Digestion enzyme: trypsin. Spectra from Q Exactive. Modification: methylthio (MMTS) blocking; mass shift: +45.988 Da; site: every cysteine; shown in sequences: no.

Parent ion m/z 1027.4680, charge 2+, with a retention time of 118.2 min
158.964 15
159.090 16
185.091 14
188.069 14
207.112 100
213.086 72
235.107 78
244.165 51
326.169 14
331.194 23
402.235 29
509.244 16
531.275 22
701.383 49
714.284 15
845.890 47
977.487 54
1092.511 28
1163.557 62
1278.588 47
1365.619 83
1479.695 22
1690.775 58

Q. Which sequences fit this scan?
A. AYEPDLSDADFEGIEASPK (prob. 99%)

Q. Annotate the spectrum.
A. 207.112 = a2, 1365.619 = y13, 235.107 = b2, 213.086 = internal-PD, 1163.557 = y11, 1690.775 = y16, 977.487 = y9, 244.165 = y2, 701.383 = y7, 845.890 = y16^2+, 1278.588 = y12, 402.235 = y4, 1092.511 = y10, 331.194 = y3, 531.275 = y5, 326.169 = internal-PDL, 185.091 = internal-SP

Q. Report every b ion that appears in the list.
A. b2.

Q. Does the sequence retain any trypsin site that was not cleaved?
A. No missed cleavages.

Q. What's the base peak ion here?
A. Ion a2 is the peak at m/z 207.112: the first 2 residues (AY), charge 1+, minus CO.